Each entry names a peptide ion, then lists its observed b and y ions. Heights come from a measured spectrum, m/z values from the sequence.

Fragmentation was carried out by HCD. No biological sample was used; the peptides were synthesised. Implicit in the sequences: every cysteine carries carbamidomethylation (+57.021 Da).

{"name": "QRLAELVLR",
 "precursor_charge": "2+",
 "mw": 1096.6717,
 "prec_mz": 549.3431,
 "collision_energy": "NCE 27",
 "masses": [175.119, 285.167, 288.203, 387.271, 405.745, 485.314, 500.355, 598.331, 629.398, 700.435, 711.415, 810.483, 813.519, 923.567],
 "heights": [100, 27, 9, 8, 14, 9, 61, 45, 19, 24, 21, 53, 55, 73],
 "ann": ["y1", "b2", "y2", "y3", "b7++", "y8++", "y4", "b5", "y5", "y6", "b6", "b7", "y7", "b8"]}

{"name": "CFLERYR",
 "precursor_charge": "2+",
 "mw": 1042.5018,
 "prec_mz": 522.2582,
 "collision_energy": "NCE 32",
 "masses": [175.119, 308.106, 338.182, 368.709, 421.190, 442.243, 494.283, 550.233, 623.326, 706.334, 736.410, 869.397, 883.478],
 "heights": [81, 100, 39, 14, 39, 26, 32, 14, 12, 28, 32, 26, 5],
 "ann": ["y1", "b2", "y2", "y5++", "b3", "y6++", "y3", "b4", "y4", "b5", "y5", "b6", "y6"]}

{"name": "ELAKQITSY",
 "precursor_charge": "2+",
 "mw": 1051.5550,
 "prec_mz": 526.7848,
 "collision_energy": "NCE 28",
 "masses": [182.081, 243.134, 269.113, 314.171, 370.161, 392.732, 436.248, 442.266, 462.263, 483.245, 570.325, 683.409, 739.398, 784.456, 810.436, 871.488, 923.520],
 "heights": [85, 11, 100, 2, 13, 2, 1, 3, 1, 1, 8, 15, 12, 17, 34, 10, 1],
 "ann": ["y1", "b2", "y2", "b3", "y3", "b7++", "b8++", "b4", "y8++", "y4", "b5", "b6", "y6", "b7", "y7", "b8", "y8"]}

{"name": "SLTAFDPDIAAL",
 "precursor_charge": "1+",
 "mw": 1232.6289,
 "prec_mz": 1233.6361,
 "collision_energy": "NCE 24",
 "masses": [302.171, 373.208, 387.260, 520.277, 599.340, 635.304, 714.367, 732.356, 847.383, 861.435, 932.472, 960.467, 1031.504, 1033.520, 1102.542],
 "heights": [3, 5, 1, 7, 100, 28, 20, 2, 11, 9, 12, 62, 48, 7, 37],
 "ann": ["b3", "b4", "y4", "b5", "y6", "b6", "y7", "b7", "b8", "y8", "y9", "b9", "b10", "y10", "b11"]}

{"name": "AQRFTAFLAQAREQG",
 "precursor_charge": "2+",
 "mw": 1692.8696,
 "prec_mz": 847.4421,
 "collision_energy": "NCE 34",
 "masses": [200.103, 356.204, 560.279, 681.375, 688.337, 745.897, 747.894, 759.374, 809.926, 822.426, 872.458, 935.510, 1006.547, 1019.527, 1090.564, 1134.605, 1191.612, 1338.680],
 "heights": [80, 60, 40, 60, 20, 20, 20, 60, 20, 40, 60, 60, 60, 60, 80, 40, 80, 100],
 "ann": ["b2", "b3", "y5", "b12++", "y6", "b13++", "y13++", "y7", "b14++", "b7", "y8", "b8", "b9", "y9", "y10", "b10", "y11", "y12"]}

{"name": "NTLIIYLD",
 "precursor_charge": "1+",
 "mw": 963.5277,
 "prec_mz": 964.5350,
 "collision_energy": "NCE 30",
 "masses": [216.098, 247.129, 329.182, 410.192, 442.266, 555.350, 718.413],
 "heights": [40, 7, 100, 4, 83, 19, 7],
 "ann": ["b2", "y2", "b3", "y3", "b4", "b5", "b6"]}

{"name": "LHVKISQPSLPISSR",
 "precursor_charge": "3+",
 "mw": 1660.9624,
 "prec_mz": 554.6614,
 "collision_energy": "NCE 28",
 "masses": [175.119, 251.150, 280.164, 336.706, 349.183, 350.219, 403.748, 428.748, 452.274, 462.267, 495.790, 552.332, 559.320, 591.398, 656.883, 657.401, 672.404, 678.430, 706.417, 759.436, 774.946, 806.488, 856.489, 990.573, 1071.579, 1103.657],
 "heights": [1, 16, 33, 3, 7, 6, 3, 14, 3, 6, 16, 7, 100, 3, 2, 1, 12, 2, 9, 8, 1, 10, 25, 3, 1, 5],
 "ann": ["y1", "b2", "y5++", "y6++", "y3", "b3", "b7++", "y8++", "b8++", "y4", "b9++", "b10++", "y5", "b5", "y12++", "b12++", "y6", "b6", "y13++", "y7", "y14++", "b7", "y8", "b9", "y10", "b10"]}

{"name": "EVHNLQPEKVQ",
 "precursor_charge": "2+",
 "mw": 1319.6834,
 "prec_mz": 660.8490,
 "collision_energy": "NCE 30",
 "masses": [147.076, 229.118, 246.145, 366.177, 374.240, 480.220, 503.282, 538.280, 546.793, 587.814, 593.304, 596.328, 600.335, 721.363, 728.394, 818.416, 841.478, 947.458, 955.521, 1075.553, 1092.580],
 "heights": [100, 5, 31, 36, 14, 24, 5, 14, 60, 36, 29, 19, 81, 79, 7, 2, 10, 19, 19, 10, 5],
 "ann": ["y1", "b2", "y2", "b3", "y3", "b4", "y4", "b9++", "y9++", "b10++", "b5", "y10++", "y5", "b6", "y6", "b7", "y7", "b8", "y8", "b9", "y9"]}

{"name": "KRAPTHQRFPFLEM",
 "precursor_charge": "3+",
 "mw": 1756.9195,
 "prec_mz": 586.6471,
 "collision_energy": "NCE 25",
 "masses": [150.058, 279.101, 346.204, 392.185, 410.233, 488.283, 561.818, 602.800, 683.878, 740.420, 804.942, 1067.534],
 "heights": [36, 8, 9, 3, 4, 4, 11, 3, 43, 96, 100, 3],
 "ann": ["y1", "y2", "b6++", "y3", "b7++", "b8++", "b9++", "y9++", "b11++", "b12++", "b13++", "y8"]}